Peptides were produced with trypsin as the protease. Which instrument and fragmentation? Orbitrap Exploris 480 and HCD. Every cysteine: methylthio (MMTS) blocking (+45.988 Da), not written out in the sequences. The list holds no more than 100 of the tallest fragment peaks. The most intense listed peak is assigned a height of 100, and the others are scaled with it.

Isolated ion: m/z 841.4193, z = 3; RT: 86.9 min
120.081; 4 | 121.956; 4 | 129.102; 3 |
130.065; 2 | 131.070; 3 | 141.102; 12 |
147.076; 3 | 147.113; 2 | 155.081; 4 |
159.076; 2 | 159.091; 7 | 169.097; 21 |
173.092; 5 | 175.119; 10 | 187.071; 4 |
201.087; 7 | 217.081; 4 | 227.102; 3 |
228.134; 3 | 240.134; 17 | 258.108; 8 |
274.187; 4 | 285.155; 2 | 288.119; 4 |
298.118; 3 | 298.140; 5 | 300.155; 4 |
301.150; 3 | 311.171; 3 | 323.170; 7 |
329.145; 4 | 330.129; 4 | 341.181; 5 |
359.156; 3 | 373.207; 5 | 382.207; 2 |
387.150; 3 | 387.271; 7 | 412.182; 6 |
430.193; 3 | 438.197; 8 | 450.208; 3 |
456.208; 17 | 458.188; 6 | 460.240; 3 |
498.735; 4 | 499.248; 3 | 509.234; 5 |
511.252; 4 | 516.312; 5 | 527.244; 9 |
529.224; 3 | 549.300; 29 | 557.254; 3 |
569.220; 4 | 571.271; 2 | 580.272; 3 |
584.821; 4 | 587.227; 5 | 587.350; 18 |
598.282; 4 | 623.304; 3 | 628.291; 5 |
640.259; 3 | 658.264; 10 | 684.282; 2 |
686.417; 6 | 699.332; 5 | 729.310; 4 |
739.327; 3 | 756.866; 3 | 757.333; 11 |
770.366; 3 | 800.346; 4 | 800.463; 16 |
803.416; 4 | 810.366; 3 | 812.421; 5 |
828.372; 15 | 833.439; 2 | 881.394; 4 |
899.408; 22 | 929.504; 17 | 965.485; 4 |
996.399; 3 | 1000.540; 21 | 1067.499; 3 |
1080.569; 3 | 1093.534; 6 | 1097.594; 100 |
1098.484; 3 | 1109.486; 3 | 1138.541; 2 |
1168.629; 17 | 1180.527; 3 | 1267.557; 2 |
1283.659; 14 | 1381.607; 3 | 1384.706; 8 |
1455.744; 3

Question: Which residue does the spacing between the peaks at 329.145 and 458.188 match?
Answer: Subtraction gives 129.043, which matches the residue mass of glutamate (E) (129.043).

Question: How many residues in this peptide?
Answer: 26 amino acid residues.

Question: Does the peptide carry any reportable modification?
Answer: No, none.

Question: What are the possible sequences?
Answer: AEGAEEAVAAPAATDAPAENVAEIVR (99%)

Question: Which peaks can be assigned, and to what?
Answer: 141.102 [int AP-CO] | 159.076 [int EG-CO] | 169.097 [int AP] | 173.092 [a2] | 175.119 [y1] | 187.071 [int EG] | 201.087 [b2] | 217.081 [int TD] | 240.134 [int AAP] | 258.108 [b3] | 274.187 [y2] | 285.155 [int NVA] | 288.119 [int ATD] | 298.140 [int PAE] | 300.155 [int EAV] | 301.150 [a4] | 311.171 [int AAPA] | 329.145 [b4] | 330.129 [int AEE] | 341.181 [int PAAT] | 359.156 [int AATD] | 387.150 [int EGAE] | 387.271 [y3] | 412.182 [int PAEN] | 430.193 [a5] | 456.208 [int PAATD] | 458.188 [b5] | 511.252 [int PAENV] | 516.312 [y4] | 527.244 [int PAATDA] | 549.300 [y10++] | 569.220 [b6-H2O] | 584.821 [y11++] | 587.227 [b6] | 587.350 [y5] | 640.259 [b7-H2O] | 658.264 [b7] | 686.417 [y6] | 739.327 [b8-H2O] | 757.333 [b8] | 800.463 [y7] | 803.416 [y16-H2O++] | 810.366 [b9-H2O] | 812.421 [y16++] | 828.372 [b9] | 881.394 [b10-H2O] | 899.408 [b10] | 929.504 [y8] | 1000.540 [y9] | 1067.499 [b12] | 1080.569 [y10-NH3] | 1097.594 [y10] | 1138.541 [b13] | 1168.629 [y11] | 1283.659 [y12] | 1384.706 [y13] | 1455.744 [y14]

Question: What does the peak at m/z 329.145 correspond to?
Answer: m/z 329.145 is identified as b4, representing the first 4 residues (AEGA), charge 1+.

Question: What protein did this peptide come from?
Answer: Acyl carrier protein (AXG93_4697s1140, A0A176VNJ3), residues 38 to 63.